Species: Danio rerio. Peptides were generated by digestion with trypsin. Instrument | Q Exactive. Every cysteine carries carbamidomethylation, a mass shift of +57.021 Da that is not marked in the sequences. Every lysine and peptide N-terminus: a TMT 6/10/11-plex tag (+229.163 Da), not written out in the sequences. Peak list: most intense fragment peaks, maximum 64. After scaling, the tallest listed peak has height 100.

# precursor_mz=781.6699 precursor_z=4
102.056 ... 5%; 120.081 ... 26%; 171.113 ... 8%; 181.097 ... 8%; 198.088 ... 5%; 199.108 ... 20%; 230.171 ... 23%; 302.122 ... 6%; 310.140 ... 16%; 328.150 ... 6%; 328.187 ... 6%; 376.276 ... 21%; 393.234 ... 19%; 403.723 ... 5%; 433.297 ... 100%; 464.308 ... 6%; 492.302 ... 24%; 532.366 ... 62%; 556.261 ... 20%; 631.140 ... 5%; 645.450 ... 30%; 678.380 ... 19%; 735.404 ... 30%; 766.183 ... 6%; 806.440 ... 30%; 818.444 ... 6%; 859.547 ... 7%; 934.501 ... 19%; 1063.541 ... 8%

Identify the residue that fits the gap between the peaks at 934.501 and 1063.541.
The spacing of 129.040 matches glutamate (E), whose residue mass is 129.043.

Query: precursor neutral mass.
A neutral mass of 3122.650 Da follows from (m/z − 1.00728) × 4.

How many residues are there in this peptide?
25 residues.

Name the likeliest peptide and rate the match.
#1 YVWGAQEGGTFANITPTEIDVLVGK [0.99]

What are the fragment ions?
y1+ 376.276; y2+ 433.297; y3+ 532.366; y4+ 645.450; y6+ 859.547; b1+ 393.234; b2+ 492.302; b3+ 678.380; b4+ 735.404; b5+ 806.440; b6+ 934.501; b7+ 1063.541; a2+ 464.308; int TP-CO 171.113; int TP-H2O 181.097; int TP 199.108; int PTE-H2O 310.140; int PTE 328.150; int IDV 328.187; int PTEID 556.261; immonium E 102.056; immonium F 120.081; intact tag 230.171

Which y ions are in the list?
y1, y2, y3, y4 and y6.

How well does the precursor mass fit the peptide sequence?
m/z (calc) = 781.6746; error = -6.0 ppm.